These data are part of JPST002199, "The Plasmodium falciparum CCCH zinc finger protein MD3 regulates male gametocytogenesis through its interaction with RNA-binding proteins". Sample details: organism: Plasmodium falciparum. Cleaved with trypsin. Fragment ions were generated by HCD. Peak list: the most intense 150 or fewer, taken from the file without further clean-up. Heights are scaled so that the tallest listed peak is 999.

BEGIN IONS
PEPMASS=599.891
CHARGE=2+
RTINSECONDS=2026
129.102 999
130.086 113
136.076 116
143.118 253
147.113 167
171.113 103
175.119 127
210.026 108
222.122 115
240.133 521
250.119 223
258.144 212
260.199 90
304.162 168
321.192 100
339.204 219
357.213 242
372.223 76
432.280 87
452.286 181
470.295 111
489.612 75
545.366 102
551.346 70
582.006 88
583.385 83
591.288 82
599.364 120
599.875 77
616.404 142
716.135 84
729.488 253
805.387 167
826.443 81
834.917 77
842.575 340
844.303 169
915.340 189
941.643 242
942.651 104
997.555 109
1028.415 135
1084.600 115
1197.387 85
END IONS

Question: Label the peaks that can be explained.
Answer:
147.113 y1 +K
260.199 y2 +I
432.280 y4 +TA
545.366 y5 +L
616.404 y6 +A
729.488 y7 +I
842.575 y8 +I
941.643 y9 +V
258.144 b2 +EK
357.213 b3 +V
470.295 b4 +I
583.385 b5 +I
129.102 y1-H2O
130.086 y1-NH3
240.133 b2-H2O
339.204 b3-H2O
452.286 b4-H2O
942.651 y9 isotope

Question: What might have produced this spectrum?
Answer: EKVIIALTAIK [very strong]

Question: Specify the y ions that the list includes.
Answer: y1, y2, y4, y5, y6, y7, y8 and y9.